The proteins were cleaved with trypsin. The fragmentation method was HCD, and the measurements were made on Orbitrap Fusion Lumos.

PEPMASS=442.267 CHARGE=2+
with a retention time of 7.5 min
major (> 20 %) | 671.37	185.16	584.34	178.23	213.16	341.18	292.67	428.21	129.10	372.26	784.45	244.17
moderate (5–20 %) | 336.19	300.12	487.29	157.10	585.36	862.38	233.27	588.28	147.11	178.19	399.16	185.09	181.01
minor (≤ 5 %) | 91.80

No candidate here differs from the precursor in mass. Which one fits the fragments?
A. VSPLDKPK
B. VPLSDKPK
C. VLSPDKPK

C
Ion matches (b and y): 5 for A, 5 for B and 10 for C.

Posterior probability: 99%
Peak assignments: 129.10 -> y1-H2O; 147.11 -> y1; 185.16 -> a2; 213.16 -> b2; 244.17 -> y2; 292.67 -> y5++; 300.12 -> SPD internal; 336.19 -> y6++; 341.18 -> PDK internal; 372.26 -> y3; 487.29 -> y4; 584.34 -> y5; 671.37 -> y6; 784.45 -> y7